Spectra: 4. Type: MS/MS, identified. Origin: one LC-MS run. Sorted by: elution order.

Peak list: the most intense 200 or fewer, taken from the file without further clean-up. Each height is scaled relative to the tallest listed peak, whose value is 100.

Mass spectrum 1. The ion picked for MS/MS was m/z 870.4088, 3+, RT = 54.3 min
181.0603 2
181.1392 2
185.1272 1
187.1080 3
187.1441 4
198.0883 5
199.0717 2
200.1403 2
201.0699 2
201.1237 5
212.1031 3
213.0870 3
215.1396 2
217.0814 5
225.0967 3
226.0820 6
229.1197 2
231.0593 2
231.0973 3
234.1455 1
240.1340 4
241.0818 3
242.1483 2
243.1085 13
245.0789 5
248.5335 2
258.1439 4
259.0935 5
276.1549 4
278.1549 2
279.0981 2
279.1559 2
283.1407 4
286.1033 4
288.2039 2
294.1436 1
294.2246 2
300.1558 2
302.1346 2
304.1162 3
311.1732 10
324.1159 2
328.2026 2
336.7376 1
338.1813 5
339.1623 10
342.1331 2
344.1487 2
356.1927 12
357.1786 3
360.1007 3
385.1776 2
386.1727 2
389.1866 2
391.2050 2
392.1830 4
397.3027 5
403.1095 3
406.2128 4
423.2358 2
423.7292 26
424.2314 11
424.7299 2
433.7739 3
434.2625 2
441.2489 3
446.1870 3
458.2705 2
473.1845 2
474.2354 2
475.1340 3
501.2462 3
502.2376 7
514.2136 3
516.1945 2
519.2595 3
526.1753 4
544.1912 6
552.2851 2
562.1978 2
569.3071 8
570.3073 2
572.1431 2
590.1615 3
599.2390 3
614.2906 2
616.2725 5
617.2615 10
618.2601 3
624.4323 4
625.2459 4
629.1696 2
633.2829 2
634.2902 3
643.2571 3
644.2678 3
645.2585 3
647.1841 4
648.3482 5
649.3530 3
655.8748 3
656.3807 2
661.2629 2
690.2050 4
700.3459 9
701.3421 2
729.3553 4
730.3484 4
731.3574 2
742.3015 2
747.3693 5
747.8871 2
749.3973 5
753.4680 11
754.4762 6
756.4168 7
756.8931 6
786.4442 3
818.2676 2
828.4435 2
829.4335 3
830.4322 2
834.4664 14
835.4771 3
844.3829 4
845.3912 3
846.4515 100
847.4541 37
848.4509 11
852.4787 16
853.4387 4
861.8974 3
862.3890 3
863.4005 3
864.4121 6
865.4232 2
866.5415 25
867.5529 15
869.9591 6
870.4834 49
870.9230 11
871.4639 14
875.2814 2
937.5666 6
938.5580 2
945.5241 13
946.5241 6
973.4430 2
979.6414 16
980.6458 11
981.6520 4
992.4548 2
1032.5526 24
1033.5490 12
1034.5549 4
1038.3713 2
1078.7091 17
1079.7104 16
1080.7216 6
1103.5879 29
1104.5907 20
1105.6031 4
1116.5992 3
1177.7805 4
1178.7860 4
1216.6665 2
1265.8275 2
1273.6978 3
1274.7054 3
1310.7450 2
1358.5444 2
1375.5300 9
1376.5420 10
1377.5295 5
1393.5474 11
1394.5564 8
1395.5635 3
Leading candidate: QNLYDLDEDDDGIASVPTK[GG]QMK
Match probability: 0.99
Error: +3.2 ppm | Share of listed intensity explained: 53% | Neutral mass: 2608.205 Da
Annotation: internal IA = 185.1272; internal SV = 187.1080; internal DL-CO = 201.1237; internal DE-CO = 217.0814; b(2)-H2O = 225.0967; b(2)-NH3 = 226.0820; internal DL = 229.1197; internal ASV-H2O = 240.1340; internal GIA = 242.1483; b(2) = 243.1085; internal DE = 245.0789; internal ASV = 258.1439; y(2) = 278.1549; internal YD = 279.0981; a(3) = 328.2026; b(3)-H2O = 338.1813; b(3)-NH3 = 339.1623; internal DLD = 344.1487; b(3) = 356.1927; internal DGIA = 357.1786; y(3)-NH3 = 389.1866; internal LYD = 392.1830; internal DDDG = 403.1095; y(3) = 406.2128; internal PTK[GG]-H2O = 423.2358; y(6) 2+ = 423.7292; y(6) 2+ M+1 = 424.2314; y(6) 2+ M+2 = 424.7299; internal PTK[GG] = 441.2489; internal DEDD = 475.1340; b(4)-H2O = 501.2462; b(4)-NH3 = 502.2376; b(4) = 519.2595; internal PTK[GG]Q = 569.3071; internal PTK[GG]Q M+1 = 570.3073; b(5)-H2O = 616.2725; b(5)-NH3 = 617.2615; b(5)-NH3 M+1 = 618.2601; b(5) = 634.2902; y(4) = 648.3482; y(4) M+1 = 649.3530; internal PTK[GG]QM = 700.3459; b(6)-H2O = 729.3553; b(6)-NH3 = 730.3484; b(6)-NH3 M+1 = 731.3574; b(6) = 747.3693; y(5) = 749.3973; y(6)-H2O = 828.4435; y(6)-NH3 = 829.4335; y(6)-NH3 M+1 = 830.4322; b(7)-H2O = 844.3829; b(7)-H2O M+1 = 845.3912; y(6) = 846.4515; y(6) M+1 = 847.4541; y(6) M+2 = 848.4509; precursor-H2O 3+ = 864.4121; y(7) = 945.5241; y(7) M+1 = 946.5241; b(8)-H2O = 973.4430; y(8) = 1032.5526; y(8) M+1 = 1033.5490; y(8) M+2 = 1034.5549; y(9) = 1103.5879; y(9) M+1 = 1104.5907; y(9) M+2 = 1105.6031; y(10) = 1216.6665; y(11) = 1273.6978; y(11) M+1 = 1274.7054; b(12)-H2O = 1375.5300; b(12)-H2O M+1 = 1376.5420; b(12) = 1393.5474; b(12) M+1 = 1394.5564; b(12) M+2 = 1395.5635

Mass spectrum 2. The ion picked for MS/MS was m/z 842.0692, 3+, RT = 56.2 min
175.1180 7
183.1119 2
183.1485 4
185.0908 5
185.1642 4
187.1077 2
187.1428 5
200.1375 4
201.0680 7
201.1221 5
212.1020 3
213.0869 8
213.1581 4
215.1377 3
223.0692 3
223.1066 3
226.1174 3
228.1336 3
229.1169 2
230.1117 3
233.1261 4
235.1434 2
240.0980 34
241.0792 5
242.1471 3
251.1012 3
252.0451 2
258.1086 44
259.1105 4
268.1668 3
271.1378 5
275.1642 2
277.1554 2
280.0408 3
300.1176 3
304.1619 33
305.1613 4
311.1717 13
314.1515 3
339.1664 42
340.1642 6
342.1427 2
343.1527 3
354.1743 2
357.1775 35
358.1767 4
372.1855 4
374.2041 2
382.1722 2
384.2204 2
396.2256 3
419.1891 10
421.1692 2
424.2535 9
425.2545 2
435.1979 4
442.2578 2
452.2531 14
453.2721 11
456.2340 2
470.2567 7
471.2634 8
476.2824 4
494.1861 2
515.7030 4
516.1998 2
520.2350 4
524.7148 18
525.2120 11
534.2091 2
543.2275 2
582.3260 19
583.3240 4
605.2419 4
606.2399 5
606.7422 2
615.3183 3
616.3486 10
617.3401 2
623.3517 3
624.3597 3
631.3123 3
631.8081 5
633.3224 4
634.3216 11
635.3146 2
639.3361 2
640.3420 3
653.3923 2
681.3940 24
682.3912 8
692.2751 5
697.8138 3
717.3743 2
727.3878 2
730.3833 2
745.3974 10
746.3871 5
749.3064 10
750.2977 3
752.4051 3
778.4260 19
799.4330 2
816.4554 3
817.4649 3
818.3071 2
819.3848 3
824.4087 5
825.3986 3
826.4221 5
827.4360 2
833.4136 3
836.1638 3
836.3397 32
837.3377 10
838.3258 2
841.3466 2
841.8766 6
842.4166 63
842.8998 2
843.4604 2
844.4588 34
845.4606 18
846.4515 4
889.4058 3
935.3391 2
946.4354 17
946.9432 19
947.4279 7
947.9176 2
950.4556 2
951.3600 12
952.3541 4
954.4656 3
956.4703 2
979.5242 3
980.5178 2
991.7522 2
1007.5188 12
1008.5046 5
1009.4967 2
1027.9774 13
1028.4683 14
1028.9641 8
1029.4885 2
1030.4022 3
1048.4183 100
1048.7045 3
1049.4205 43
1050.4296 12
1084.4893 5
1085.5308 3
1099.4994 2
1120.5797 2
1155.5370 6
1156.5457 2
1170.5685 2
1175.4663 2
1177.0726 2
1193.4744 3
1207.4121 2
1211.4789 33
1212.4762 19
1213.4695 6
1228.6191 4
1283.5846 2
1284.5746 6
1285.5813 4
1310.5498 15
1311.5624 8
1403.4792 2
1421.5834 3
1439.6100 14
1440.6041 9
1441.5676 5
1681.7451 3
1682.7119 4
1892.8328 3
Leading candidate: EQVIYPLK[GG]EVYPDSGSADDER
Match probability: 0.99
Error: +3.7 ppm | Share of listed intensity explained: 67% | Neutral mass: 2523.186 Da
Annotation: y(1) = 175.1180; internal PD-CO = 185.0908; internal VI-CO = 185.1642; internal QV-CO = 200.1375; internal EV-CO = 201.1221; internal PD = 213.0869; internal VI = 213.1581; internal QV = 228.1336; internal EV = 229.1169; a(2) = 230.1117; b(2)-H2O = 240.0980; b(2)-NH3 = 241.0792; b(2) = 258.1086; b(2) M+1 = 259.1105; internal IY = 277.1554; internal PDS = 300.1176; y(2) = 304.1619; b(3)-H2O = 339.1664; internal K[GG]E-H2O = 354.1743; b(3) = 357.1775; internal K[GG]E = 372.1855; y(3) = 419.1891; b(4)-H2O = 452.2531; b(4) = 470.2567; y(10)-H2O 2+ = 515.7030; y(10)-H2O 2+ M+1 = 516.1998; y(10) 2+ = 524.7148; y(10) 2+ M+1 = 525.2120; y(4) = 534.2091; internal PLK[GG]E = 582.3260; internal PLK[GG]E M+1 = 583.3240; y(5) = 605.2419; y(11) 2+ = 606.2399; y(11) 2+ M+1 = 606.7422; b(5)-H2O = 615.3183; internal YPLK[GG] = 616.3486; b(5) = 633.3224; internal K[GG]EVY = 634.3216; internal PLK[GG]EV = 681.3940; internal PLK[GG]EV M+1 = 682.3912; y(6) = 692.2751; b(6) = 730.3833; y(7) = 749.3064; b(12)-H2O 2+ = 778.4260; b(7)-NH3 = 826.4221; y(8) = 836.3397; y(8) M+1 = 837.3377; internal PLK[GG]EVY = 844.4588; internal PLK[GG]EVY M+1 = 845.4606; y(15)-NH3 2+ = 889.4058; y(16) 2+ = 946.4354; y(16) 2+ M+1 = 946.9432; y(9) = 951.3600; y(17) 2+ = 1027.9774; y(10)-H2O = 1030.4022; y(10) = 1048.4183; y(10) M+1 = 1049.4205; y(10) M+2 = 1050.4296; y(18) 2+ = 1084.4893; y(11)-H2O = 1193.4744; y(11) = 1211.4789; y(11) M+1 = 1212.4762; y(11) M+2 = 1213.4695; y(12) = 1310.5498; y(12) M+1 = 1311.5624; y(13)-H2O = 1421.5834; y(13) = 1439.6100; y(13) M+1 = 1440.6041; y(14) = 1681.7451

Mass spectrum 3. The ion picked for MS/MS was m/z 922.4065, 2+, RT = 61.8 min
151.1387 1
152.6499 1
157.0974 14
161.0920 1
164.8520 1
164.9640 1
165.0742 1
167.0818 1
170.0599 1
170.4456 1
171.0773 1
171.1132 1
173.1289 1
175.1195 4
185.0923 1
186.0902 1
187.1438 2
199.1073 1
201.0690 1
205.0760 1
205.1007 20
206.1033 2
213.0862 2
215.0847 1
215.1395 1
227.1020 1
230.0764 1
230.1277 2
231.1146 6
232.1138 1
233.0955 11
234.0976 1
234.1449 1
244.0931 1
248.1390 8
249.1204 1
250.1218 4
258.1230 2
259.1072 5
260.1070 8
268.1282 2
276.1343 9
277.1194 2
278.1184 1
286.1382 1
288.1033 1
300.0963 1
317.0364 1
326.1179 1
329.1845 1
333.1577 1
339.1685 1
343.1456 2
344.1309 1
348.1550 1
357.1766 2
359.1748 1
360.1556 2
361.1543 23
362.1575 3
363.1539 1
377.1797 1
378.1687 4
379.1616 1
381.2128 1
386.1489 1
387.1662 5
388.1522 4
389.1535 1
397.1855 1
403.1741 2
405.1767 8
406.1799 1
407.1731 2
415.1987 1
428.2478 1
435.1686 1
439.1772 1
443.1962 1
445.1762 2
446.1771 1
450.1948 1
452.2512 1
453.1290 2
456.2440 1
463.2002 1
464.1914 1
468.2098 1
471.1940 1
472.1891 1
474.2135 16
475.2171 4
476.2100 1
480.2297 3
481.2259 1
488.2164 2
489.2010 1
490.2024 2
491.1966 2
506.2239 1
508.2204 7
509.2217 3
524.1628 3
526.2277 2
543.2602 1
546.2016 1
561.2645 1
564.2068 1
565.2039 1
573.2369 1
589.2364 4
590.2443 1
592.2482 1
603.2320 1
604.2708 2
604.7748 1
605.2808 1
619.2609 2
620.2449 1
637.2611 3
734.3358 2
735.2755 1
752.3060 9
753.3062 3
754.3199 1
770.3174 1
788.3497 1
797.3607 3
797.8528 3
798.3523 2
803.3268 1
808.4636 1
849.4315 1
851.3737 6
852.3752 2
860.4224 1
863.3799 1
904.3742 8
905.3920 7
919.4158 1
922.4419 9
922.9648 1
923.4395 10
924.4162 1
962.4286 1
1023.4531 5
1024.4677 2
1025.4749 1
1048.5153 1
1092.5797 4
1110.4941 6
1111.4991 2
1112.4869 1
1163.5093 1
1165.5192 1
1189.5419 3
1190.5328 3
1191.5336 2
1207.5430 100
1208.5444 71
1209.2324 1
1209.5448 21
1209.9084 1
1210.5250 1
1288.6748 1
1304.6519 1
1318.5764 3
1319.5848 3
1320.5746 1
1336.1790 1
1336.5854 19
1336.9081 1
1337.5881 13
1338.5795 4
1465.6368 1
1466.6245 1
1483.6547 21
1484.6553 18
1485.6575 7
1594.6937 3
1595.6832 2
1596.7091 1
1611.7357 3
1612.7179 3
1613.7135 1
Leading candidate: TMQFEPSTAVYDAC[+125.0477]R
Match probability: 0.90
Neutral mass: 1842.798 Da
Annotation: internal PS-CO = 157.0974; internal PS-H2O = 167.0818; internal AV = 171.1132; y(1) = 175.1195; internal PS = 185.0923; internal EP-CO = 199.1073; a(2) = 205.1007; a(2) M+1 = 206.1033; b(2)-H2O = 215.0847; internal EP = 227.1020; internal MQ-CO = 232.1138; b(2) = 233.0955; b(2) M+1 = 234.0976; internal QF-CO = 248.1390; internal FE-H2O = 259.1072; internal MQ = 260.1070; internal PST-H2O = 268.1282; internal QF = 276.1343; internal FE = 277.1194; internal PST = 286.1382; a(3) = 333.1577; b(3)-H2O = 343.1456; b(3)-NH3 = 344.1309; internal PSTA = 357.1766; b(3) = 361.1543; b(3) M+1 = 362.1575; internal VYD = 378.1687; y(2)-NH3 = 386.1489; internal QFE-H2O = 387.1662; y(2) = 403.1741; internal QFE = 405.1767; internal QFE M+1 = 406.1799; internal MQF = 407.1731; internal PSTAV = 456.2440; y(3) = 474.2135; y(3) M+1 = 475.2171; a(4) = 480.2297; b(4)-NH3 = 491.1966; b(4) = 508.2204; b(4) M+1 = 509.2217; y(4) = 589.2364; y(4) M+1 = 590.2443; y(10) 2+ = 604.2708; y(10) 2+ M+1 = 604.7748; y(10) 2+ M+2 = 605.2808; b(5)-H2O = 619.2609; b(5)-NH3 = 620.2449; b(5) = 637.2611; y(5)-NH3 = 735.2755; y(5) = 752.3060; y(5) M+1 = 753.3062; y(13)-H2O 2+ = 797.3607; b(7)-H2O = 803.3268; y(6) = 851.3737; y(6) M+1 = 852.3752; y(14)-NH3 2+ = 863.3799; b(8)-H2O = 904.3742; y(7)-NH3 = 905.3920; y(8) = 1023.4531; y(9) = 1110.4941; y(9) M+1 = 1111.4991; y(10)-H2O = 1189.5419; y(10)-NH3 = 1190.5328; y(10)-NH3 M+1 = 1191.5336; y(10) = 1207.5430; y(10) M+1 = 1208.5444; y(10) M+2 = 1209.5448; y(11)-H2O = 1318.5764; y(11)-H2O M+1 = 1319.5848; y(11) = 1336.5854; y(11) M+1 = 1337.5881; y(12)-H2O = 1465.6368; y(12) = 1483.6547; y(12) M+1 = 1484.6553; y(12) M+2 = 1485.6575; y(13)-NH3 = 1594.6937; y(13) = 1611.7357

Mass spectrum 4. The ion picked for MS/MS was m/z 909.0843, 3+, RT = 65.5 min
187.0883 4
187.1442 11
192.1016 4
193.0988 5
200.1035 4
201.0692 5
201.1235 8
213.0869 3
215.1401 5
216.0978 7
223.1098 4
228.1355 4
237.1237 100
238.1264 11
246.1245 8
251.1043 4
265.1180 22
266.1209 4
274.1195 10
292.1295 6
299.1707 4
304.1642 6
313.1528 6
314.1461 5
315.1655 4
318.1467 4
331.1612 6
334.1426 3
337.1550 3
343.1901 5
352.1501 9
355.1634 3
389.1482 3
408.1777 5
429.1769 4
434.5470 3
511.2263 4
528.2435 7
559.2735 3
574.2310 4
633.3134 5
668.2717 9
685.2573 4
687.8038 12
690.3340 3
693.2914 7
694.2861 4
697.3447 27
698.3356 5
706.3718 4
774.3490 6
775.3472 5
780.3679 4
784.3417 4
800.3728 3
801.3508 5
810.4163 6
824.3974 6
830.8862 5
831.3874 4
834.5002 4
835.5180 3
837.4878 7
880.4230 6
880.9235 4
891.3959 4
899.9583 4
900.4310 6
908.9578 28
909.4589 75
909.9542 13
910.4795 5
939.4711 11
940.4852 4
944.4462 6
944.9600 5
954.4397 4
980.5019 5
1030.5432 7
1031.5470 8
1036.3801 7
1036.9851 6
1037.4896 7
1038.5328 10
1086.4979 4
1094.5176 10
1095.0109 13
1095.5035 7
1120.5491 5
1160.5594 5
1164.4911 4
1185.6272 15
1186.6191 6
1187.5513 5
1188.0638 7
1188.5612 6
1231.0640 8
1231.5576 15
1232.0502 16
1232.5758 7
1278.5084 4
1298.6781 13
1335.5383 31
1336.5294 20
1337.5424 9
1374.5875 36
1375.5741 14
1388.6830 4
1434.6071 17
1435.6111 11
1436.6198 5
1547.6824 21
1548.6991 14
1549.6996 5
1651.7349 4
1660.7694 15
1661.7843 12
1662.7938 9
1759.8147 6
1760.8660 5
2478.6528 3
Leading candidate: TYSWDNAQVILVGNKC[+125.0477]DMEEER
Match probability: 0.90
Neutral mass: 2724.231 Da
Annotation: internal AQ = 200.1035; internal YS-CO = 223.1098; internal QV = 228.1355; a(2) = 237.1237; a(2) M+1 = 238.1264; internal SW-CO = 246.1245; internal YS = 251.1043; b(2) = 265.1180; b(2) M+1 = 266.1209; internal SW = 274.1195; internal AQV = 299.1707; y(2) = 304.1642; internal NAQ = 314.1461; b(3)-H2O = 334.1426; b(3) = 352.1501; internal SWD = 389.1482; internal DNAQ = 429.1769; y(8)-NH3 2+ = 574.2310; y(10) 2+ = 668.2717; y(5) = 693.2914; y(12) 2+ = 774.3490; y(13) 2+ = 830.8862; y(13) 2+ M+1 = 831.3874; y(14) 2+ = 880.4230; y(14) 2+ M+1 = 880.9235; y(15) 2+ = 944.4462; y(7) = 1036.3801; y(17) 2+ = 1036.9851; y(17) 2+ M+1 = 1037.4896; y(18) 2+ = 1094.5176; y(18) 2+ M+1 = 1095.0109; y(18) 2+ M+2 = 1095.5035; b(10)-H2O = 1160.5594; y(8) = 1164.4911; y(19) 2+ = 1187.5513; y(20) 2+ = 1231.0640; y(20) 2+ M+1 = 1231.5576; y(20) 2+ M+2 = 1232.0502; y(9) = 1278.5084; y(10) = 1335.5383; y(11) = 1434.6071; y(11) M+1 = 1435.6111; y(11) M+2 = 1436.6198; y(12) = 1547.6824; y(12) M+1 = 1548.6991; y(12) M+2 = 1549.6996; y(13) = 1660.7694; y(13) M+1 = 1661.7843; y(13) M+2 = 1662.7938; y(14) = 1759.8147

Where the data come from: This sample is of Homo sapiens origin. The study asks how cells tolerate RNA damage caused by the chemotherapeutic nucleoside analogue azacytidine, and identifies RNF25 as a resistance factor and GCN1/GCN2 as mediators of the integrated stress response. Triple-SILAC-labelled HAP1 cells of different genotypes (control AAVS, RNF25, GCN1 or GCN2 knockout) were treated with cytidine or azacytidine for 4 hours. Labels were pooled, and ubiquitylome (diGly) and phosphoproteome enrichments were analysed. The sample: strain: HAP1; material: cells; dose: 5 µM; time: 4 hours; extract: diGly (ubiquitin remnant) peptide enrichment. Enzymatic digestion was performed using trypsin. Instrument = Q Exactive Plus; fragmentation = HCD.